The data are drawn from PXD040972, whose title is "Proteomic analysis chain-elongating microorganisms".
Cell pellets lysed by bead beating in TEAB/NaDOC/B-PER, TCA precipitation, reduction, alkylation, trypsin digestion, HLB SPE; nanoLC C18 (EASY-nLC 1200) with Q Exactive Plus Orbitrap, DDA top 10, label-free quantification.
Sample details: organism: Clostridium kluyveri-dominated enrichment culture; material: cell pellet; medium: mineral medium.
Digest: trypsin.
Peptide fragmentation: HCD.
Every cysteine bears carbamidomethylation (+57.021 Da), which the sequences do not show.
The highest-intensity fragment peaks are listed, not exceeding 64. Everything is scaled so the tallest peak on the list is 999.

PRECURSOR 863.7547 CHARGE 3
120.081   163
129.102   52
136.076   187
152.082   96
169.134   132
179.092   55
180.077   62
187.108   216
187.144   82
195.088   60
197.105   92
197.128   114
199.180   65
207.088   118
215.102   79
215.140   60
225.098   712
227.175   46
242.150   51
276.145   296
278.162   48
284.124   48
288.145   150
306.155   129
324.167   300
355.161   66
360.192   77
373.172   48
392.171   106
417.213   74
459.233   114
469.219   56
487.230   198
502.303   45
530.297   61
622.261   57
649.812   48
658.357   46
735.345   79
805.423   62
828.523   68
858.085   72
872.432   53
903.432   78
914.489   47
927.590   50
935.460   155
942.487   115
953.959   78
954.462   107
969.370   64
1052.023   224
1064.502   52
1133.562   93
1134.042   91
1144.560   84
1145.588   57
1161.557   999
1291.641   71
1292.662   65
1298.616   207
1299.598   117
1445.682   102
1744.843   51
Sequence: HSVYPVYGLQFHPESILTECGR [near certain]
Error: -2.3 ppm | Bonds covered: 14 of 21 | Neutral mass: 2588.242 Da | Residues whose order the peaks leave open: H1-S2, P5-V6, L9-Q10, S15-I16, T18-E19, C20-R22
Explained peaks:
120.081   163 <immonium F>
129.102   52 <n/a>
136.076   187 <immonium Y>
152.082   96 <n/a>
169.134   132 <internal PV-CO>
179.092   55 <n/a>
180.077   62 <n/a>
187.108   216 <internal SV>
187.144   82 <internal LT-CO>
195.088   60 <n/a>
197.105   92 <a2>
197.128   114 <internal PV>
199.180   65 <internal IL-CO>
207.088   118 <b2-H2O>
215.102   79 <n/a>
215.140   60 <internal LT>
225.098   712 <b2>
227.175   46 <internal IL>
242.150   51 <internal LQ>
276.145   296 <n/a>
278.162   48 <n/a>
284.124   48 <n/a>
288.145   150 <n/a>
306.155   129 <b3-H2O>
324.167   300 <b3>
355.161   66 <n/a>
360.192   77 <internal VYP>
373.172   48 <n/a>
392.171   106 <y3>
417.213   74 <internal PVYG>
459.233   114 <y8-H2O++>
469.219   56 <b4-H2O>
487.230   198 <b4>
502.303   45 <n/a>
530.297   61 <internal PVYGL>
622.261   57 <y5>
649.812   48 <y11++>
658.357   46 <internal PVYGLQ>
735.345   79 <y6>
805.423   62 <n/a>
828.523   68 <n/a>
858.085   72 <parent-NH3+++>
872.432   53 <y15++>
903.432   78 <b8>
914.489   47 <n/a>
927.590   50 <n/a>
935.460   155 <y8>
942.487   115 <n/a>
953.959   78 <y16++>
954.462   107 <y16++ 13C>
969.370   64 <n/a>
1052.023   224 <y18++>
1064.502   52 <y9>
1133.562   93 <y19++>
1134.042   91 <n/a>
1144.560   84 <n/a>
1145.588   57 <n/a>
1161.557   999 <y10>
1291.641   71 <b11>
1292.662   65 <n/a>
1298.616   207 <y11>
1299.598   117 <n/a>
1445.682   102 <y12>
1744.843   51 <n/a>